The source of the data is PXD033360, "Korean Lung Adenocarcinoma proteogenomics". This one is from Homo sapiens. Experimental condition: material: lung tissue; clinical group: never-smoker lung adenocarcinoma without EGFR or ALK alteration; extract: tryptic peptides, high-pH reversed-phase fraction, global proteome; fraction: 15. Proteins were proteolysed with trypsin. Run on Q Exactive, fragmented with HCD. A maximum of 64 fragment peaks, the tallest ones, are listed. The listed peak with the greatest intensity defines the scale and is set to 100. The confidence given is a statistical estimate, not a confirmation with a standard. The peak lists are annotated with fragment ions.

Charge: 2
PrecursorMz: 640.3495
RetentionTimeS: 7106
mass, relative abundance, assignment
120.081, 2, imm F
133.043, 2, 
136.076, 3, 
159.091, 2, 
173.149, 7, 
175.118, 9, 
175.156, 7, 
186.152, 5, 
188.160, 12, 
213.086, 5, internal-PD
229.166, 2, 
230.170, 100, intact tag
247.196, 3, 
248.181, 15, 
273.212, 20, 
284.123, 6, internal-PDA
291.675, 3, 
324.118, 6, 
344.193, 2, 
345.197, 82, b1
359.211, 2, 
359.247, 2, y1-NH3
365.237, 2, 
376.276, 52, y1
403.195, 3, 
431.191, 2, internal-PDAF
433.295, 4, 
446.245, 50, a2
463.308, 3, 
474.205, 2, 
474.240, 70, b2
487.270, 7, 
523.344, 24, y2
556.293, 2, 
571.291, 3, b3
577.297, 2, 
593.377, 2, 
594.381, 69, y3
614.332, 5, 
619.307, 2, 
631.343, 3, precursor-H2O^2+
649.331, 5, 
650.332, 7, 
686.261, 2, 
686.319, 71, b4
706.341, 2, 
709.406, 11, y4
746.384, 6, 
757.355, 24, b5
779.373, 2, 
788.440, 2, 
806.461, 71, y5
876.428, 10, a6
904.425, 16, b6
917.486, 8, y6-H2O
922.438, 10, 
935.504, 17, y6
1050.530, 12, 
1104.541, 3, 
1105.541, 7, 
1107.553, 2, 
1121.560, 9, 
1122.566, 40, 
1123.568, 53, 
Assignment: (tmt)-DEPDAFK(tmt), probability 0.99
Modified residues: a TMT 6/10/11-plex tag on the N-terminus and a TMT 6/10/11-plex tag on K7; Mass error: -1.3 ppm; Share of listed intensity explained: 70%; Bond coverage: 6 of 6; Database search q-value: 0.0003; Protein match: Prolyl 4-hydroxylase subunit alpha-1 (P4HA1, P13674)